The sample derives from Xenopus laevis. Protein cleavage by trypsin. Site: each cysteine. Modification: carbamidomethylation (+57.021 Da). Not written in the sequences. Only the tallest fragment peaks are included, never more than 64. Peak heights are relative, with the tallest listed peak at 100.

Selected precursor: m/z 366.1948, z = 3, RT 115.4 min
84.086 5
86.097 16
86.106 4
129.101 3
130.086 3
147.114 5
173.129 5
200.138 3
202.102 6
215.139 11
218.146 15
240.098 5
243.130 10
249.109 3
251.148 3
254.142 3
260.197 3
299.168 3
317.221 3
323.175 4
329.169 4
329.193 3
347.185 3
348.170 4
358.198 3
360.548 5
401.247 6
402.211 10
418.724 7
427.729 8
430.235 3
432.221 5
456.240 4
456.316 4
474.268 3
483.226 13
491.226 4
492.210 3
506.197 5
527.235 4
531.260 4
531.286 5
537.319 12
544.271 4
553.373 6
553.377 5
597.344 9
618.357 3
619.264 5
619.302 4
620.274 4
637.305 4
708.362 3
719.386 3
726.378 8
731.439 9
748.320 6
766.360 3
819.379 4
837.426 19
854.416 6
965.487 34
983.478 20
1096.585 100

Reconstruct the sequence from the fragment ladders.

Precursor record: m/z 366.1948 | charge 3+ | neutral mass 1095.563 Da.

y series, read from the C-terminus, beginning at water plus a proton (19.018):
y1 147.114: +128.096 = K
y2 218.146: +71.032 = A
y3 347.185: +129.039 = E
y5 597.344: +250.159 = a gap that may be H + L/I (this step gives no order)
y6 726.378: +129.034 = E
y8 983.478: +257.100 = a gap that may be A + W, or C(+57.02) + P, or E + Q (this step gives no order)
From: last y ion; to: whole peptide (MH+); difference: 113.09 = L/I

We read the b series from the N-terminus, starting from a proton (1.007):
b2 243.130: +242.123 = a gap that may be E + L/I, or K + N (this step gives no order)
b? 637.305: +394.175 = a gap, left open

The complement of y 983.478 lies 129.03 from b 243.130: E
The complement of y 726.378 lies 128.07 from b 243.130: Q
The complement of y 597.344 lies 137.07 from b 637.305: H
The complement of y 347.185 lies 113.09 from b 637.305: L/I

It matches LEQEHLEAK, which is 1095.556 Da by calculation. The mass differences alone cannot distinguish L from I.

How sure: high, 99%
Interpreted peaks:
965.487	y_8-H2O
983.478	y_8
837.426	y_7-NH3
86.097	imm(L/I)
218.146	y_2
483.226	b_4-NH3
215.139	a_2
243.130	b_2
597.344	y_5
427.729	y_7++
726.378	y_6
418.724	y_7-H2O++
854.416	y_7
147.114	y_1
637.305	b_5
620.274	b_5-NH3
619.302	b_5-H2O
708.362	y_6-H2O
251.148	internal HL
130.086	y_1-NH3
329.193	y_3-H2O
299.168	y_5++
200.138	y_2-H2O
129.101	y_1-H2O
347.185	y_3